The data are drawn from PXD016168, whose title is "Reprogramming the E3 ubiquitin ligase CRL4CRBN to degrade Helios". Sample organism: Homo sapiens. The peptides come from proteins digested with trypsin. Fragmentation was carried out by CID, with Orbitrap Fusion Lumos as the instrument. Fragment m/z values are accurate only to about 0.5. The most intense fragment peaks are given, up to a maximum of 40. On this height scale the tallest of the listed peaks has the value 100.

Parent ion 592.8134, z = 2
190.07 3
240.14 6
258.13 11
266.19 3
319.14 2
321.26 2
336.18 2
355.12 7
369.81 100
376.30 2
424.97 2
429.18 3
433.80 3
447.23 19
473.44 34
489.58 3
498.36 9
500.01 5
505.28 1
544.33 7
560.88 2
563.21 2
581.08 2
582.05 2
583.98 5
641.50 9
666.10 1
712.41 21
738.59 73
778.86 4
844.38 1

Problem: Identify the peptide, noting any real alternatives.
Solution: [+42.0106]-M[+15.9949]EQPPAPK[+229.1629], 99%

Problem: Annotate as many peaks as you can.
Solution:
190.07 → b(1)+
319.14 → b(2)+
369.81 → y(5)++
429.18 → b(3)-H2O+
433.80 → y(6)++
447.23 → b(3)+
473.44 → y(2)+
498.36 → y(7)++
583.98 → parent-H2O++
641.50 → y(4)+
712.41 → b(6)+
738.59 → y(5)+

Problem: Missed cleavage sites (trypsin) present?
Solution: Count: 0.